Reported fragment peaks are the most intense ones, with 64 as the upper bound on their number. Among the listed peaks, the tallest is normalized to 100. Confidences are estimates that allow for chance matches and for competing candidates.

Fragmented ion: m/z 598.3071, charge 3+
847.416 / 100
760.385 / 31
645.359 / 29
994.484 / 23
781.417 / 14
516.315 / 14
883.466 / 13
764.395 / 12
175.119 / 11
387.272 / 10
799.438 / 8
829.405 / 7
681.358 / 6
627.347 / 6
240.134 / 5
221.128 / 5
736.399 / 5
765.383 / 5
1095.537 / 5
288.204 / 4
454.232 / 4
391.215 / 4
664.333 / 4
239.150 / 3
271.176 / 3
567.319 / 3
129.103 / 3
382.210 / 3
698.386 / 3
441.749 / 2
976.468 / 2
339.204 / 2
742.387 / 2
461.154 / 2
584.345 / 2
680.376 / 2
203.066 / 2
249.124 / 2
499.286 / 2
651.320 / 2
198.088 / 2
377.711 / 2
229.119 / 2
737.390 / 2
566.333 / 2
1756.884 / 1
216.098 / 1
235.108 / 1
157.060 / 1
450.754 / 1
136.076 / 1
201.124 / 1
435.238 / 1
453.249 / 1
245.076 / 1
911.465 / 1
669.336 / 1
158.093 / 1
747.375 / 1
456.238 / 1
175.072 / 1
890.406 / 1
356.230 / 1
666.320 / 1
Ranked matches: {"QKVDLNTFSDEEVLR": "99%"}
Formula: C77H125N21O28
Monoisotopic mass: 1791.9003 Da
Precursor mass error: -0.5 ppm
Backbone bonds with an ion: 11 of 14
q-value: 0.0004
Peak identities: 847.416 [y(7)+], 760.385 [y(6)+], 645.359 [y(5)+], 994.484 [y(8)+], 781.417 [b(7)-H2O+], 516.315 [y(4)+], 175.119 [y(1)+], 387.272 [y(3)+], 799.438 [b(7)+], 829.405 [y(7)-H2O+], 681.358 [b(6)-NH3+], 627.347 [y(5)-H2O+], 240.134 [b(2)-NH3+], 221.128 [internal TF-CO], 1095.537 [y(9)+], 288.204 [y(2)+], 454.232 [b(4)-NH3+], 391.215 [b(7)-H2O++], 239.150 [b(2)-H2O+], 271.176 [y(2)-NH3+], 567.319 [b(5)-NH3+], 698.386 [b(6)+], 976.468 [y(8)-H2O+], 339.204 [b(3)-NH3+], 461.154 [internal SDEE], 584.345 [b(5)+], 680.376 [b(6)-H2O+], 203.066 [internal SD], 249.124 [internal TF], 499.286 [y(4)-NH3+], 198.088 [internal NT-H2O], 229.119 [internal DL], 566.333 [b(5)-H2O+], 216.098 [internal NT], 235.108 [internal FS], 201.124 [internal DL-CO], 453.249 [b(4)-H2O+], 245.076 [internal DE], 158.093 [y(1)-NH3+], 175.072 [internal SD-CO], 356.230 [b(3)+]

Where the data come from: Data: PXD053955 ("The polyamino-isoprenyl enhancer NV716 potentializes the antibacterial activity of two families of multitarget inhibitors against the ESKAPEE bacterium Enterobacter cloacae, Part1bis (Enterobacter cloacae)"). organism=Enterobacter cloacae. Conditions of this sample: strain: ATCC 23355; material: cell lysate; extract: streptavidin enrichment of click-labelled proteins. Proteins were cut into peptides with trypsin. Instrument of acquisition: Q Exactive Plus. Peaks come from MaxQuant's processed lists, in which most multiply charged fragments are given as 1+.